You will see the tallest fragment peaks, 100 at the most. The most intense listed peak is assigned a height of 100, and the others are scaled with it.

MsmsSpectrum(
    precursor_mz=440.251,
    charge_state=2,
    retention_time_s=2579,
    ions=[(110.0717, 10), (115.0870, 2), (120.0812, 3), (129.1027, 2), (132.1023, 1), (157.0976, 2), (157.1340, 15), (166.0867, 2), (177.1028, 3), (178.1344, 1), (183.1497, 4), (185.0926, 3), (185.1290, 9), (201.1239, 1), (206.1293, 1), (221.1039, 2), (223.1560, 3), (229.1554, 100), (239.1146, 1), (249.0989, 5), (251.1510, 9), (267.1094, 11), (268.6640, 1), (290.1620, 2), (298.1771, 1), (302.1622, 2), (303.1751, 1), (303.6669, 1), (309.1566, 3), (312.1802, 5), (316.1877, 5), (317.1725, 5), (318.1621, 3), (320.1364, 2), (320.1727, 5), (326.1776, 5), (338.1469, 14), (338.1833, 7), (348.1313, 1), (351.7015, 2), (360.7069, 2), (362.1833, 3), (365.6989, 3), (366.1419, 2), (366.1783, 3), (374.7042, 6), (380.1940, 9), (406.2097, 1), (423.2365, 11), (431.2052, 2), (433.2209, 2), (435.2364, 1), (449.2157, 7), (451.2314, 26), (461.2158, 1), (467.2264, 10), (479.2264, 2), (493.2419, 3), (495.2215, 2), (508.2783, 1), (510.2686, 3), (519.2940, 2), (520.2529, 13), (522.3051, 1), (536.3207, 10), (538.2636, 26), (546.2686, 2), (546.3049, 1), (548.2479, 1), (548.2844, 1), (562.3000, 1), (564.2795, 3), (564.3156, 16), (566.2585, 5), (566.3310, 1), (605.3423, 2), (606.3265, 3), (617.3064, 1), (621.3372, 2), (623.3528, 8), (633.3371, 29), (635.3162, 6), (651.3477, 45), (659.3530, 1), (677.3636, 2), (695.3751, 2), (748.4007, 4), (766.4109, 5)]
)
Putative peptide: LAEHLSPL, probability 0.99
Modifications: none | Chemical formula: C40H66N10O12 | Calculated monoisotopic mass: 878.4862 Da | Explained intensity: 74% | Backbone bonds with an ion: 7 of 7 | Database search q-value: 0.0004 | Source protein: Lysosomal alpha-glucosidase (GAA, P10253) | Position in protein: 260-267 | Protein's organism: Homo sapiens
Peak annotations:
132.1023: y1
229.1554: y2
316.1877: y3
566.3310: y5
695.3751: y6
766.4109: y7
185.1290: b2
451.2314: b4
564.3156: b5
651.3477: b6
326.1776: b6(2+)
748.4007: b7
374.7042: b7(2+)
298.1771: y3-H2O
677.3636: y6-H2O
433.2209: b4-H2O
546.3049: b5-H2O
633.3371: b6-H2O
317.1725: b6-H2O(2+)
365.6989: b7-H2O(2+)
157.1340: a2
423.2365: a4
536.3207: a5
623.3528: a6
157.0976: internal SP-CO
185.0926: internal SP
201.1239: internal LS
223.1560: internal HL-CO
239.1146: internal EH-CO
249.0989: internal EH-H2O
251.1510: internal HL
267.1094: internal EH
320.1364: internal AEH-H2O
320.1727: internal HLS-H2O
338.1469: internal AEH
338.1833: internal HLS
362.1833: internal EHL-H2O
380.1940: internal EHL
435.2364: internal HLSP
467.2264: internal EHLS
110.0717: Imm-H

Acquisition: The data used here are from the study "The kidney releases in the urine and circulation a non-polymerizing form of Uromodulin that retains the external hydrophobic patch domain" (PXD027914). The sample material stems from Homo sapiens. Experimental condition: method: Orbitrap Fusion Lumos, chymotrypsin digest, EThcD. The peptides result from digestion with chymotrypsin. These are HCD spectra.